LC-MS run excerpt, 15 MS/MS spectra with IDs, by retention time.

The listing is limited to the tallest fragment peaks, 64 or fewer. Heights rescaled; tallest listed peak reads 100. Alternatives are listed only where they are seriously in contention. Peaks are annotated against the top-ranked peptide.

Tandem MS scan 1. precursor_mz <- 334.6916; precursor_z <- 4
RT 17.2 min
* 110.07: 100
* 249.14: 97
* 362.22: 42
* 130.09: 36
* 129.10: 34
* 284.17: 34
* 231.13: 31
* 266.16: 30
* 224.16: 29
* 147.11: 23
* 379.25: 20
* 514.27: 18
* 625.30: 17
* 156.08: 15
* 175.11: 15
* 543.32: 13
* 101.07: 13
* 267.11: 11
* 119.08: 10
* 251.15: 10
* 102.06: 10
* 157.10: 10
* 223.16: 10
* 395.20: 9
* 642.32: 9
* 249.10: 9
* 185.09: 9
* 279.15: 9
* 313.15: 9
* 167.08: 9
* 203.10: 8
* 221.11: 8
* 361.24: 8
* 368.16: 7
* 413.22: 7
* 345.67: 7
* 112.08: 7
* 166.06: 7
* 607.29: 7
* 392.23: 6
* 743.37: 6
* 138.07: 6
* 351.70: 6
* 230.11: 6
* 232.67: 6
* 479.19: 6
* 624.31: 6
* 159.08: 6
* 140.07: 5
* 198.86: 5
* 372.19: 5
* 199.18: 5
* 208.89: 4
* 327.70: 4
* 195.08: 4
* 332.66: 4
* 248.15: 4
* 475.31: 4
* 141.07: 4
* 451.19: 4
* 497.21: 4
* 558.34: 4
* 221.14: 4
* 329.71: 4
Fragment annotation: 147.11 y1 +K | 284.17 y2 +H | 413.22 y3 +E | 514.27 y4 +T | 642.32 y5 +Q | 743.37 y6 +T | 372.19 y6^2 | 266.16 b2 +KH | 379.25 b3 +I | 129.10 y1-H2O | 130.09 y1-NH3 | 395.20 y3-H2O | 624.31 y5-H2O | 625.30 y5-NH3 | 313.15 y5-NH3^2 | 248.15 b2-H2O | 249.14 b2-NH3 | 361.24 b3-H2O | 362.22 b3-NH3 | 475.31 b4-NH3 | 175.11 internal TT-CO | 185.09 internal TT-H2O | 203.10 internal TT | 223.16 internal HI-CO | 230.11 internal TQ | 249.10 internal EH-H2O | 251.15 internal HI | 267.11 internal EH | 368.16 internal TEH | 101.07 immonium Q | 102.06 immonium E | 110.07 immonium H
Best candidate: KHIITTQTEHK [secure]
Modified residues: none
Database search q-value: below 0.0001

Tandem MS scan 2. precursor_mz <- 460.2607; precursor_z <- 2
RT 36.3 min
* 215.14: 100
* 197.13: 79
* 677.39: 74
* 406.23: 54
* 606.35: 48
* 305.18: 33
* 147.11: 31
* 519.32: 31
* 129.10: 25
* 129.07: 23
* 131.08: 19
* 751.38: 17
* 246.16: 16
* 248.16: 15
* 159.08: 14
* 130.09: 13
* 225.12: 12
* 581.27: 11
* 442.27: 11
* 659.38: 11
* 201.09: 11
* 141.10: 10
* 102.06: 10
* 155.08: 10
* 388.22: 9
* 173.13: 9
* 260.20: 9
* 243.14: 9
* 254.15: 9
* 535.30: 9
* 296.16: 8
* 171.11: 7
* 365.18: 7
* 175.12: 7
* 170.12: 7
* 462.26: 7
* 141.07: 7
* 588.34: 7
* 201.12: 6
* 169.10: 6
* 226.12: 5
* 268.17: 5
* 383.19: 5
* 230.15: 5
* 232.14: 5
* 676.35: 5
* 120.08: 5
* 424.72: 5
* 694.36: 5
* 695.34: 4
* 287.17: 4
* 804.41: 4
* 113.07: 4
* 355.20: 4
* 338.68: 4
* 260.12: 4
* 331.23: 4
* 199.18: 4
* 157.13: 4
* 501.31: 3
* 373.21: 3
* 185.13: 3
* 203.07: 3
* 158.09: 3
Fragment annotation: 147.11 y1 +K | 248.16 y2 +T | 305.18 y3 +G | 406.23 y4 +T | 519.32 y5 +L | 606.35 y6 +S | 677.39 y7 +A | 243.14 b2 +EI | 129.10 y1-H2O | 130.09 y1-NH3 | 230.15 y2-H2O | 287.17 y3-H2O | 388.22 y4-H2O | 501.31 y5-H2O | 588.34 y6-H2O | 659.38 y7-H2O | 225.12 b2-H2O | 296.16 b3-H2O | 383.19 b4-H2O | 102.06 a1 | 215.14 a2 | 131.08 internal AS-CO | 141.07 internal AS-H2O | 157.13 internal IA-CO | 159.08 internal AS | 173.13 internal SL-CO | 185.13 internal IA | 201.12 internal SL | 260.12 internal TGT | 373.21 internal ASLT
Best candidate: EIASLTGTK [secure]
Modified residues: none
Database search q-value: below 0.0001

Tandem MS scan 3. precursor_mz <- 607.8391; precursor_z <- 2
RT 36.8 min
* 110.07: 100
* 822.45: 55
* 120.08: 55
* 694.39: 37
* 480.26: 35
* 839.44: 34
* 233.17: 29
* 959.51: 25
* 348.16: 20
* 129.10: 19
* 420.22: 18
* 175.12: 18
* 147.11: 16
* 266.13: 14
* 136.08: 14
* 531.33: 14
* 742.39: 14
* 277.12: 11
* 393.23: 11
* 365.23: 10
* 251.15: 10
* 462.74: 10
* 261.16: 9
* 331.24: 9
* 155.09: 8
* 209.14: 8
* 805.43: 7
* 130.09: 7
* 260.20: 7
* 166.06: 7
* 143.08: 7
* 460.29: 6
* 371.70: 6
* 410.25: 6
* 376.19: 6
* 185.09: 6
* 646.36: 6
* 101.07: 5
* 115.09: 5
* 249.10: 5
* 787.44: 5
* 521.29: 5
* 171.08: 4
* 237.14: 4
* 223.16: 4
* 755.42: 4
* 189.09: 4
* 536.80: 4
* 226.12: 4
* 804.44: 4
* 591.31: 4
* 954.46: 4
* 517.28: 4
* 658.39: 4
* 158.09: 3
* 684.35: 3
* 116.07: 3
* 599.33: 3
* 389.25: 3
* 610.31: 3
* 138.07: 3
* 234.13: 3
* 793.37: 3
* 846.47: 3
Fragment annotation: 175.12 y1 +R | 389.25 y3 +TL | 460.29 y4 +A | 531.33 y5 +A | 694.39 y6 +Y | 822.45 y7 +Q | 959.51 y8 +H | 480.26 y8^2 | 536.80 y9^2 +I | 143.08 b2 +AA | 393.23 b4 +IH | 521.29 b5 +Q | 684.35 b6 +Y | 158.09 y1-NH3 | 804.44 y7-H2O | 805.43 y7-NH3 | 115.09 a2 | 365.23 a4 | 599.33 p-NH3^2 | 223.16 internal IH-CO | 251.15 internal IH | 266.13 internal HQ | 101.07 immonium Q | 110.07 immonium H | 136.08 immonium Y
Best candidate: AAIHQYAATLR [secure]
Modified residues: none
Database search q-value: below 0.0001
Likely co-fragmented peptide: FLDPPQNQQK (2+, m/z 607.81): 147.11 y1 | 261.16 b2 | 376.19 b3 | 517.28 y4 | 742.39 y6 | 839.44 y7 | 954.46 y8

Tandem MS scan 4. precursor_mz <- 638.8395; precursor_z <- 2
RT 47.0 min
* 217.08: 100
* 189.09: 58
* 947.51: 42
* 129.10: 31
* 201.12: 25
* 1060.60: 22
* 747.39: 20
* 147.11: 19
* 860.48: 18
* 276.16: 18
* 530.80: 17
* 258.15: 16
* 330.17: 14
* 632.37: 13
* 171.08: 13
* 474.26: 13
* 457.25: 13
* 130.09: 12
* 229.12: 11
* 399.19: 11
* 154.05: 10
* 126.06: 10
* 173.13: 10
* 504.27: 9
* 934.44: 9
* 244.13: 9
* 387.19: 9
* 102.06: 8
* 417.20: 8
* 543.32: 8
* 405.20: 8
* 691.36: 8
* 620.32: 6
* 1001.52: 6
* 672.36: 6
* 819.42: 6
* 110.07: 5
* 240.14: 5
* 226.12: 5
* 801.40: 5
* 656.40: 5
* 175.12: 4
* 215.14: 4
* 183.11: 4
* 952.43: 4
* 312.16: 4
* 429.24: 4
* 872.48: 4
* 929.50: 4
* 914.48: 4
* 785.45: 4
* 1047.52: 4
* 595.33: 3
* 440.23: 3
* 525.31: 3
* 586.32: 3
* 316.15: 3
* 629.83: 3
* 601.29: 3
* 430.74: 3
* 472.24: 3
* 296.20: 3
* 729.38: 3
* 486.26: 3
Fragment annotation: 147.11 y1 +K | 276.16 y2 +E | 405.20 y3 +E | 504.27 y4 +V | 632.37 y5 +K | 747.39 y6 +D | 860.48 y7 +L | 430.74 y7^2 | 947.51 y8 +S | 474.26 y8^2 | 1060.60 y9 +L | 530.80 y9^2 | 595.33 y10^2 +E | 217.08 b2 +SE | 330.17 b3 +L | 417.20 b4 +S | 872.48 b8 | 1001.52 b9 +E | 129.10 y1-H2O | 130.09 y1-NH3 | 258.15 y2-H2O | 387.19 y3-H2O | 486.26 y4-H2O | 729.38 y6-H2O | 929.50 y8-H2O | 586.32 y10-H2O^2 | 312.16 b3-H2O | 399.19 b4-H2O | 189.09 a2 | 629.83 p-H2O^2 | 173.13 internal LS-CO | 183.11 internal LS-H2O | 201.12 internal LS | 244.13 internal DK | 316.15 internal SLD | 429.24 internal LSLD | 472.24 internal DKVE | 102.06 immonium E
Best candidate: SELSLDKVEEK [secure]
Modified residues: none
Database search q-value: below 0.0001
Likely co-fragmented peptide: EVIDQAYPGQR (2+, m/z 638.32): 175.12 y1 | 229.12 b2 | 457.25 y4 | 620.32 y5 | 691.36 y6 | 819.42 y7 | 934.44 y8 | 1047.52 y9

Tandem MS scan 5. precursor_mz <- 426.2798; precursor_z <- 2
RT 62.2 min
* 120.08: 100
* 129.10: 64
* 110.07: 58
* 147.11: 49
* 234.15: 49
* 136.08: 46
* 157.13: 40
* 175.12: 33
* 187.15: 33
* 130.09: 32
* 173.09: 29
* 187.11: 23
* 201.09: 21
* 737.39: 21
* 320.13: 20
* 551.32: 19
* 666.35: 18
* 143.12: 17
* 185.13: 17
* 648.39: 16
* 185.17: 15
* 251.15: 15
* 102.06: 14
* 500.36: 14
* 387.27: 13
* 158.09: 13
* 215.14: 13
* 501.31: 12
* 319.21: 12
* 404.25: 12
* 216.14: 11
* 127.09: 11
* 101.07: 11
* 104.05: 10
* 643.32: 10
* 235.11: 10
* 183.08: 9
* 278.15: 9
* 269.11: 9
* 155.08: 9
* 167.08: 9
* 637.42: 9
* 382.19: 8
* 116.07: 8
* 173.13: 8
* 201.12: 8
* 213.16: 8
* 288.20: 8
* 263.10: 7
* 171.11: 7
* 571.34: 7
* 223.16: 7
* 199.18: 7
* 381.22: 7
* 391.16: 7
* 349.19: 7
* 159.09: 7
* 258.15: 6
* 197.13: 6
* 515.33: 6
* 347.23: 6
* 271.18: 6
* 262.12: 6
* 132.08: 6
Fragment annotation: 175.12 y1 +R | 288.20 y2 +L | 387.27 y3 +V | 500.36 y4 +I | 251.15 b2 +LH | 158.09 y1-NH3 | 271.18 y2-NH3 | 223.16 a2 | 110.07 immonium H
Best candidate: LHTIVLR [probable]
Modified residues: none
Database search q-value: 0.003

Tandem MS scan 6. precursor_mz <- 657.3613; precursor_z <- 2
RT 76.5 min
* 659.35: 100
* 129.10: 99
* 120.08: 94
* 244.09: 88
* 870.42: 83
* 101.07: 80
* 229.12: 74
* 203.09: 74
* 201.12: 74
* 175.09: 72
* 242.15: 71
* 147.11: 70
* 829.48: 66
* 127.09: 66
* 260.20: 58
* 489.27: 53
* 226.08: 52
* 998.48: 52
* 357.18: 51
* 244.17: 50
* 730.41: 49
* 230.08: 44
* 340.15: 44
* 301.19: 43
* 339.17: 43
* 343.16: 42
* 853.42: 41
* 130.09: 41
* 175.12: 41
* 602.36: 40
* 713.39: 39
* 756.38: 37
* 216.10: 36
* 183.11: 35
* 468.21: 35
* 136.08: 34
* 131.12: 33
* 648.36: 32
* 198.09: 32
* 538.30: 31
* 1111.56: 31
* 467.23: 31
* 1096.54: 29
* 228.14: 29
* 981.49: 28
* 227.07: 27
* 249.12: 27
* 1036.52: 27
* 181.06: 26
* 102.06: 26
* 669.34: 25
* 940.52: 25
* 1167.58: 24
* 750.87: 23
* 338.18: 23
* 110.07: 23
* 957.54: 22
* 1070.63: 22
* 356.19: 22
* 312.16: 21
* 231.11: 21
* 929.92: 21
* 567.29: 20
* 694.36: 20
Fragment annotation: 147.11 y1 +K | 260.20 y2 +L | 489.27 y4 +ND | 602.36 y5 +I | 730.41 y6 +Q | 829.48 y7 +V | 957.54 y8 +Q | 1070.63 y9 +L | 244.09 b2 +QD | 357.18 b3 +L | 129.10 y1-H2O | 130.09 y1-NH3 | 713.39 y6-NH3 | 940.52 y8-NH3 | 226.08 b2-H2O | 227.07 b2-NH3 | 339.17 b3-H2O | 340.15 b3-NH3 | 467.23 b4-H2O | 468.21 b4-NH3 | 567.29 b5-NH3 | 694.36 b6-H2O | 101.07 a1 | 216.10 a2 | 648.36 p-H2O^2 | 343.16 internal IND | 356.19 internal QVQ
Best candidate: QDLQVQINDLK [secure]
Modified residues: none
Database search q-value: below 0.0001
Likely co-fragmented peptide: AMLQNSMSLYR (2+, m/z 657.32): 175.12 y1 | 203.09 b2 | 338.18 y2 | 538.30 y4 | 669.34 y5 | 756.38 y6 | 870.42 y7 | 998.48 y8 | 1111.56 y9

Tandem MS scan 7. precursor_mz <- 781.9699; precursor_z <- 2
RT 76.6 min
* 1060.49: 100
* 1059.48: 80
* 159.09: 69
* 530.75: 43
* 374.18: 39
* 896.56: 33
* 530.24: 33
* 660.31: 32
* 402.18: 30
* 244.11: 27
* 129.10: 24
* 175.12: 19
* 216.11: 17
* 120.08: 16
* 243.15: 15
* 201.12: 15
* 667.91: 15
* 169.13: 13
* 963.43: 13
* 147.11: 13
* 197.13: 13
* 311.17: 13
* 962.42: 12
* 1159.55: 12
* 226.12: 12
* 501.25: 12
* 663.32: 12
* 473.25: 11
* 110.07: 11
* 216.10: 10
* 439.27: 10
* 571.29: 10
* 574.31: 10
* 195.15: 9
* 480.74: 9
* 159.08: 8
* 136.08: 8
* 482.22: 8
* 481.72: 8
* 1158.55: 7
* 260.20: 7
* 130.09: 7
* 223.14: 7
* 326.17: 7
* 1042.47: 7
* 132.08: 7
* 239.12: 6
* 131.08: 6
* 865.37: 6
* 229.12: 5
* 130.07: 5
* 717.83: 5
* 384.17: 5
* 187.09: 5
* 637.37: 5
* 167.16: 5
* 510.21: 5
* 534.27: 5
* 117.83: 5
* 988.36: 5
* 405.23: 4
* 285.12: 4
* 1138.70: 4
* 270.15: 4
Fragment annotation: 147.11 y1 +K | 260.20 y2 +L | 896.56 y9 | 1138.70 y11 +NK | 667.91 y13^2 +PV | 229.12 b2 +DL | 326.17 b3 +P | 129.10 y1-H2O | 130.09 y1-NH3 | 201.12 a2
Best candidate: DLPVNKPGAGQLLLK [probable]
Modified residues: none
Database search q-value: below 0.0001

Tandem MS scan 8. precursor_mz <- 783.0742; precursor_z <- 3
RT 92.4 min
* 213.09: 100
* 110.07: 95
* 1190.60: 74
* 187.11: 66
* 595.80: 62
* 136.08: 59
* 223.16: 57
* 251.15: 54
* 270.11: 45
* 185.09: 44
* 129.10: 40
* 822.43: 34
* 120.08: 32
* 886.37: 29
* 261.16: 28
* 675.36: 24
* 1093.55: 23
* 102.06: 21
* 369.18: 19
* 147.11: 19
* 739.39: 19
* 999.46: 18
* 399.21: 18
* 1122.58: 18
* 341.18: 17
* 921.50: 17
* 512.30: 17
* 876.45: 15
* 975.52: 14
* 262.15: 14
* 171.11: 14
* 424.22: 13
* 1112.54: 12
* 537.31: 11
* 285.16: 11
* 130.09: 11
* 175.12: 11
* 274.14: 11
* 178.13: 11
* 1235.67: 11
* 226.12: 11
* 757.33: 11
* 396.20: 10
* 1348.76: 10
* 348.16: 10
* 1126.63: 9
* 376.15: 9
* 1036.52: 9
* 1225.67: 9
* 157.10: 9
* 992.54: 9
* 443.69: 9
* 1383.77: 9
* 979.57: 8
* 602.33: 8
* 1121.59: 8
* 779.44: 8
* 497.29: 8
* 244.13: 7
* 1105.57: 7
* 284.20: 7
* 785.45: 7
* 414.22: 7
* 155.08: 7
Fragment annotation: 147.11 y1 +K | 261.16 y2 +N | 602.33 y5 +NNL | 739.39 y6 +H | 876.45 y7 +H | 975.52 y8 +V | 1122.58 y9 +F | 1235.67 y10 +L | 1348.76 y11 +L | 1105.57 y18^2 | 251.15 b2 +HL | 414.22 b3 +Y | 757.33 b6 +DNN | 886.37 b7 +E | 443.69 b7^2 | 999.46 b8 +I | 1112.54 b9 +L | 129.10 y1-H2O | 130.09 y1-NH3 | 244.13 y2-NH3 | 396.20 b3-H2O | 223.16 a2 | 497.29 internal LFVH | 102.06 immonium E | 110.07 immonium H | 120.08 immonium F | 136.08 immonium Y
Best candidate: HLYDNNEILLFVHHNNLNK [secure]
Modified residues: none
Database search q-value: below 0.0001

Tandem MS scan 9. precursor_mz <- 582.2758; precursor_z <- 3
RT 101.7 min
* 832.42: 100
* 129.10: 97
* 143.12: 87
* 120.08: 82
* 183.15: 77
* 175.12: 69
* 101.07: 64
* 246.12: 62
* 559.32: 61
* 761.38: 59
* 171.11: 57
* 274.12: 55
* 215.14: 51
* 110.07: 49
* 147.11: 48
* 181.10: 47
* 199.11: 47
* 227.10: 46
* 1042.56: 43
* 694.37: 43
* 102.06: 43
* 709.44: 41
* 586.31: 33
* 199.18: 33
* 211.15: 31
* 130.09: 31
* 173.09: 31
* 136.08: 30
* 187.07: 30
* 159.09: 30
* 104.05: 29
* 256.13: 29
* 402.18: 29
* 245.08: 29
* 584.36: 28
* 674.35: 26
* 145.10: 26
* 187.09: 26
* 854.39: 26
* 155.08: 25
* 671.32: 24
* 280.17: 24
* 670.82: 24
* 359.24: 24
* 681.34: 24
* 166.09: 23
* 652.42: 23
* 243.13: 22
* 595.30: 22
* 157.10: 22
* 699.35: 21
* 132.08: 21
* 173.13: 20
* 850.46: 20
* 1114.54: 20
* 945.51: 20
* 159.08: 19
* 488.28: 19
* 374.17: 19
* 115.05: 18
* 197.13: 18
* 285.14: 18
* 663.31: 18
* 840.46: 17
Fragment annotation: 175.12 y1 +R | 854.39 y6 | 1114.54 y8 +FI | 670.82 y10^2 +PE | 173.09 b2 +AT | 155.08 b2-H2O | 256.13 b3-H2O | 145.10 a2 | 102.06 immonium E | 104.05 immonium M | 120.08 immonium F | 671.32 y10^2 iso1
Best candidate: ATTMPEFIDEC(cam)FKR [probable]
Modified residues: carbamidomethylation on C11
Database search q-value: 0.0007

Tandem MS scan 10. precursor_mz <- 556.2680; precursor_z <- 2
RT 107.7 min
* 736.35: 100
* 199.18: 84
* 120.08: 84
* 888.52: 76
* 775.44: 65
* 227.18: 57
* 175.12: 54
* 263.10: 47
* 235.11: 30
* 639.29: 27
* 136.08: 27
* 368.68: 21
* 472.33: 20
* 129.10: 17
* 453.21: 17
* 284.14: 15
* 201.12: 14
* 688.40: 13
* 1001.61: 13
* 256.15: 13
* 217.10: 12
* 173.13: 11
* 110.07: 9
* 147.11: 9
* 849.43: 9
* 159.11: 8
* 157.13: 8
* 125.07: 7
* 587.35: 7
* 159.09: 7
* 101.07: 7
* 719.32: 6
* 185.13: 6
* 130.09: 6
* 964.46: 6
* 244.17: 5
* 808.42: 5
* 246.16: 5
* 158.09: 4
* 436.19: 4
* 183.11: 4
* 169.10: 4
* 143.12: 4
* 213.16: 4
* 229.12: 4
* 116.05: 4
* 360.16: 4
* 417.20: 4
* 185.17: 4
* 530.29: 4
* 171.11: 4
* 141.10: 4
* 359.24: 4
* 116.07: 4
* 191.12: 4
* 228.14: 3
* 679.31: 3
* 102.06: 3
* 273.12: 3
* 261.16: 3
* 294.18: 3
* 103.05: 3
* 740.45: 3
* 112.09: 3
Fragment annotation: 175.12 y1 +R | 453.21 y3 +YD | 639.29 y4 +W | 736.35 y5 +P | 368.68 y5^2 | 849.43 y6 +I | 964.46 y7 +D | 263.10 b2 +FD | 158.09 y1-NH3 | 273.12 y2-NH3 | 436.19 y3-NH3 | 719.32 y5-NH3 | 235.11 a2 | 256.15 internal PW-CO | 284.14 internal PW | 112.09 immonium R-NH3 | 120.08 immonium F | 136.08 immonium Y | 159.09 immonium W
Best candidate: FDIPWYDR [secure]
Modified residues: none
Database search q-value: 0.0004

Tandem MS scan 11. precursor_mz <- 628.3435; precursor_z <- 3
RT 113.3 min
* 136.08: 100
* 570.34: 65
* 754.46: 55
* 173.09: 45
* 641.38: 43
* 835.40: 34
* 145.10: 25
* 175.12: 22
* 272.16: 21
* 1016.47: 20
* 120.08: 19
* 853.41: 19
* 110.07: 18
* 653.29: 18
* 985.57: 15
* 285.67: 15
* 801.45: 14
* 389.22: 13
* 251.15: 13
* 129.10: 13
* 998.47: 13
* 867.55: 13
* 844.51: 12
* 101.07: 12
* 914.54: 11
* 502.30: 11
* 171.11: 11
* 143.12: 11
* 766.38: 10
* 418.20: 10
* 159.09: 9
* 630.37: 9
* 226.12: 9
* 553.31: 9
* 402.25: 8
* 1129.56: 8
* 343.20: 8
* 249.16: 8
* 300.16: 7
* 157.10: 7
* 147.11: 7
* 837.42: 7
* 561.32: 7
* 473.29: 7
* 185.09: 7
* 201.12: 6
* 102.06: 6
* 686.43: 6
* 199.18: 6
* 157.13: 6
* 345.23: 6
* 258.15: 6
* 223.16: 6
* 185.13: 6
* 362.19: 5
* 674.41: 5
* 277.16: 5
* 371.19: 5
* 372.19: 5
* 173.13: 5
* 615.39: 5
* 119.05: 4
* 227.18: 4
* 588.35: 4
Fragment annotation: 175.12 y1 +R | 345.23 y3 +GL | 473.29 y4 +Q | 570.34 y5 +P | 285.67 y5^2 | 641.38 y6 +A | 754.46 y7 +L | 867.55 y8 +I | 251.15 b2 +HL | 653.29 b6 | 766.38 b7 +L | 853.41 b8 +S | 1016.47 b9 +Y | 1129.56 b10 +I | 553.31 y5-NH3 | 277.16 y5-NH3^2 | 362.19 b3-H2O | 835.40 b8-H2O | 418.20 b8-H2O^2 | 998.47 b9-H2O | 223.16 a2 | 143.12 internal GL-CO | 157.13 internal LA-CO | 171.11 internal GL | 173.13 internal LS-CO | 185.13 internal LA | 199.18 internal IL-CO | 201.12 internal LS | 226.12 internal PQ | 227.18 internal IL | 101.07 immonium Q | 102.06 immonium E | 110.07 immonium H | 136.08 immonium Y
Best candidate: HLETGDLSYILAPQGLR [secure]
Modified residues: none
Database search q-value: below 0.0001
Likely co-fragmented peptide: TAVALDAILNQK (2+, m/z 628.87): 147.11 y1 | 173.09 b2 | 272.16 b3 | 343.20 b4 | 389.22 y3 | 502.30 y4 | 615.39 y5 | 801.45 y7 | 914.54 y8 | 985.57 y9

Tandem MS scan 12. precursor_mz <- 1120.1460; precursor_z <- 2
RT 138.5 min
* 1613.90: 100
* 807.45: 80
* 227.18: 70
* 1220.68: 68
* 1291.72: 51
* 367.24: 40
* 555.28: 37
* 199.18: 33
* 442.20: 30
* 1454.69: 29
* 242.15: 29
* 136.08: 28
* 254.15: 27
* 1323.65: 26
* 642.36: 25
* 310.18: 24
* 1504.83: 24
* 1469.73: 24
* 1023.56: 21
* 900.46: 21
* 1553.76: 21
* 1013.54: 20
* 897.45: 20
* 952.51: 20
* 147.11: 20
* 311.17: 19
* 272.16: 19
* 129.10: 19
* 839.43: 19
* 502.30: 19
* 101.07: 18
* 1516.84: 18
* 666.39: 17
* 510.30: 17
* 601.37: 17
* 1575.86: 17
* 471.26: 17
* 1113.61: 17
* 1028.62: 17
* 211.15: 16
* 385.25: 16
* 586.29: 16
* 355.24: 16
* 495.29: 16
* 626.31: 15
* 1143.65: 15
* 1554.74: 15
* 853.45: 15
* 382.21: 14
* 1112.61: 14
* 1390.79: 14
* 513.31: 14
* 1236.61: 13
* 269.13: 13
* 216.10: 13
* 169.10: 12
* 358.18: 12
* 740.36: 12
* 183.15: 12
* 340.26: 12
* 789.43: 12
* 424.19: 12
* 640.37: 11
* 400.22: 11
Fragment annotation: 147.11 y1 +K | 502.30 y4 +NQI | 601.37 y5 +V | 1028.62 y9 | 1143.65 y10 +D | 1516.84 y13 +PYI | 1613.90 y14 +P | 807.45 y14^2 | 227.18 b2 +IL | 340.26 b3 +L | 129.10 y1-H2O | 199.18 a2 | 355.24 internal LLQ | 358.18 internal PPY | 400.22 internal LQSA | 471.26 internal PPYI | 586.29 internal PPYID | 101.07 immonium Q | 136.08 immonium Y
Best candidate: ILLQSAPPYIDSNLIVNQIK [probable]
Modified residues: none
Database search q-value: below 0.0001

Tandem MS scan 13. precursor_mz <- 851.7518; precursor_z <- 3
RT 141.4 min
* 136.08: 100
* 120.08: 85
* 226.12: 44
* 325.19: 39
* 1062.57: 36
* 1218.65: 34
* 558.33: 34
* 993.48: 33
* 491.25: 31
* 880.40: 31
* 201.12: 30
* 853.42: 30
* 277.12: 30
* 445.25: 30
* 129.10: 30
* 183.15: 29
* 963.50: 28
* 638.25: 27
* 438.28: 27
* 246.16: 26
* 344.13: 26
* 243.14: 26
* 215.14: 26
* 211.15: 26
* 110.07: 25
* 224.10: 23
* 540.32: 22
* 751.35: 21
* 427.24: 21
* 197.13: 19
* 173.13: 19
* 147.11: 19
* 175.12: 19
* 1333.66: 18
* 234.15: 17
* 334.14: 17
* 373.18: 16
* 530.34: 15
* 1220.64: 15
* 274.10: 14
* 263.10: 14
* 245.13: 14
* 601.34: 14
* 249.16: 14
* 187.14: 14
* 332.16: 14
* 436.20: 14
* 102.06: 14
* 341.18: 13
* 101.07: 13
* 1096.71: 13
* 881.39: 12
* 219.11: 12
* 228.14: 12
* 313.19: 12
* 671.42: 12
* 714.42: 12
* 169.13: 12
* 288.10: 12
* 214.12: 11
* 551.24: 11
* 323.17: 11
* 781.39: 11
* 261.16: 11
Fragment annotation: 147.11 y1 +K | 234.15 y2 +S | 436.20 y4 +SD | 551.24 y5 +D | 751.35 y7 +IS | 880.40 y8 +E | 993.48 y9 +I | 1333.66 y13 | 601.34 b5 | 714.42 b6 +L | 129.10 y1-H2O | 249.16 a2 | 325.19 internal PQV | 341.18 internal PGSV | 344.13 internal PMD | 438.28 internal LPQV | 101.07 immonium Q | 102.06 immonium E | 136.08 immonium Y
Best candidate: YLPQVLPMDYPGSVIEISDSDSK [probable]
Modified residues: none
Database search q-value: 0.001
Likely co-fragmented peptide: VTGDLGVVNFVEIDAR (2+, m/z 852.46): 175.12 y1 | 201.12 b2 | 246.16 y2 | 373.18 b4 | 963.50 y8 | 1062.57 y9 | 1218.65 y11

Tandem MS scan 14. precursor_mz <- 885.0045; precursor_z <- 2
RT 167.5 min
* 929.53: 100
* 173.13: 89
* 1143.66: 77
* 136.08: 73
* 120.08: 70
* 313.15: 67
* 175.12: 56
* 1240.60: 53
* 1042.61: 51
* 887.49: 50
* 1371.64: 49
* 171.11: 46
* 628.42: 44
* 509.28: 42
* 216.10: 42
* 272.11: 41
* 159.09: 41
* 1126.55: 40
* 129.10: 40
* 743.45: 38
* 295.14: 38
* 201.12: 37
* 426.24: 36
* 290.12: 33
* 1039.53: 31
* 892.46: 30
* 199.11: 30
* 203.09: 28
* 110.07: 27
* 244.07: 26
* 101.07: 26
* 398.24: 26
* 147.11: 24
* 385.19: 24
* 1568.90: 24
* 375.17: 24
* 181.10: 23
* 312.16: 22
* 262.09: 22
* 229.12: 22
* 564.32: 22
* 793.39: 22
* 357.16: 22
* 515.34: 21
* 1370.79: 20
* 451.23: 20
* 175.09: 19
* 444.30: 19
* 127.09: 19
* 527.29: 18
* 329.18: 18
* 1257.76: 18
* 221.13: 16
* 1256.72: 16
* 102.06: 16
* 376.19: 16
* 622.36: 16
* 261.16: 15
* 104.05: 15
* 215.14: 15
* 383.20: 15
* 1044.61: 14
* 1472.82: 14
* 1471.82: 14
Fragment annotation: 175.12 y1 +R | 444.30 y4 +GLV | 515.34 y5 +A | 628.42 y6 +I | 743.45 y7 +D | 929.53 y8 +W | 1042.61 y9 +I | 1143.66 y10 +T | 1370.79 y12 +NL | 1568.90 y14 +PT | 201.12 b2 +TV | 173.13 a2 | 295.14 internal PTN-H2O | 313.15 internal PTN | 329.18 internal TNL | 426.24 internal PTNL | 527.29 internal PTNLT | 159.09 immonium W
Best candidate: TVPTNLTIWDIAGLVR [secure]
Modified residues: none
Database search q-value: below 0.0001

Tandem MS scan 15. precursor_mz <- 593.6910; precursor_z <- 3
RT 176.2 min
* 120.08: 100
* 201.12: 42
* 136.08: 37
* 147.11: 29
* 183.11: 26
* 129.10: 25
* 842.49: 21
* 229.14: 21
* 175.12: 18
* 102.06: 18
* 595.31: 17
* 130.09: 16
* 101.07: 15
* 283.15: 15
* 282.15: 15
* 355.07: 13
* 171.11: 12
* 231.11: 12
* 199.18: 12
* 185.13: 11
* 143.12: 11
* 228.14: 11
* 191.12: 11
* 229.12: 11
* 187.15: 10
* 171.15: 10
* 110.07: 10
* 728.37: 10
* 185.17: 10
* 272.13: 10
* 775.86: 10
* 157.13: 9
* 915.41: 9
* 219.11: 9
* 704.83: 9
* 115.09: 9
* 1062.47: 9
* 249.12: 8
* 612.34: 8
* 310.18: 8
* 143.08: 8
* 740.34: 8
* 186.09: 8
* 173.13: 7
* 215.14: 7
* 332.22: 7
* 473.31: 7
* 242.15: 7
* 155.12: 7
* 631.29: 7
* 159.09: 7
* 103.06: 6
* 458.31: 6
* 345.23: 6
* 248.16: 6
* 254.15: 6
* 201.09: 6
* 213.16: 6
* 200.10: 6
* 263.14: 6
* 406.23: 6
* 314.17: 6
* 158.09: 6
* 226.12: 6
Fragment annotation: 175.12 y1 +R | 345.23 y3 +IG | 458.31 y4 +I | 842.49 y9 | 228.14 b2 +VQ | 612.34 b6 | 158.09 y1-NH3 | 282.15 b3-NH3 | 595.31 b6-NH3 | 101.07 immonium Q | 102.06 immonium E
Best candidate: VQAEALVLLGANAAIIGR [probable]
Modified residues: none
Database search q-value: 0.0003

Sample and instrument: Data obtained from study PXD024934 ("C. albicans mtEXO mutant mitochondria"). The sample derives from Candida albicans. Recorded for this sample: material: isolated mitochondria; extract: FASP trypsin digest. The proteins had been digested by trypsin. Spectra from LTQ Orbitrap Elite, fragmentation method HCD.